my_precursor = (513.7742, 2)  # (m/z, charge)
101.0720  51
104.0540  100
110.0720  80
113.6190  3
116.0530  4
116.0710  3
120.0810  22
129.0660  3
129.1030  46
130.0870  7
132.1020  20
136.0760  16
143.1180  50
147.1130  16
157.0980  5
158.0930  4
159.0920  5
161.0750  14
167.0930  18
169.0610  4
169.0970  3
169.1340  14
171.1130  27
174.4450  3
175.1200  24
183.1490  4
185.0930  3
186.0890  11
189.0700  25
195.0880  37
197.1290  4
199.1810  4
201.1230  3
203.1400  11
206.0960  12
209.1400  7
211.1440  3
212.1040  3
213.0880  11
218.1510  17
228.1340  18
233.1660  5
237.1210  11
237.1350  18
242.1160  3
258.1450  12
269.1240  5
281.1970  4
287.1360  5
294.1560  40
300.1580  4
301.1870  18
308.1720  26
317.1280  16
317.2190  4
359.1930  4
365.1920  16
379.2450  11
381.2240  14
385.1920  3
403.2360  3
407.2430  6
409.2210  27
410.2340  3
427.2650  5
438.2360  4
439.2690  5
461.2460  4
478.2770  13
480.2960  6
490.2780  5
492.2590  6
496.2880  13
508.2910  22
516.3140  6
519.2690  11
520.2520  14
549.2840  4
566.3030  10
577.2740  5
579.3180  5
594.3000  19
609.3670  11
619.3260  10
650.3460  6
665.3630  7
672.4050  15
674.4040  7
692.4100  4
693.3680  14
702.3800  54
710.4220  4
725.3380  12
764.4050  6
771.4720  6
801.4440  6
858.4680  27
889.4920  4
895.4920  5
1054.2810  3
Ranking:
  MGQTLGHVAL (very high, 99%)
Mods: none | Molecular formula: C44H75N13O13S | Mass error: +1.0 ppm | Explained intensity: 37% | Cleavages seen: 9 of 9 | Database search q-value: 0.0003 | Species: Neurospora crassa | Measured neutral mass: 1025.534 Da
Peak identities:
- 104.0540: immonium M
- 110.0720: immonium H
- 101.0720: immonium Q
- 294.1560: internal-GHV
- 409.2210: internal-TLGH
- 308.1720: internal-LGH
- 189.0700: b2+
- 132.1020: y1+
- 365.1920: internal-GHVA
- 317.1280: b3+
- 161.0750: a2+
- 496.2880: y5+
- 725.3380: b7+
- 609.3670: y6+
- 203.1400: y2+
- 407.2430: internal-LGHV
- 895.4920: y9+
- 287.1360: internal-GQT
- 439.2690: y4+
- 269.1240: internal-GQT-H2O
- 710.4220: y7+
- 692.4100: y7-H2O+

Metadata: The sample is from Neurospora crassa. Conditions of this sample: strain: FGSC 2489; genotype: wild type; medium: Vogel's salts, pre-grown on 2% sucrose; treatment: cellobiose; dose: 0.5%; time: 2 minute. Enzyme used for proteolysis: trypsin. MS used: Q Exactive.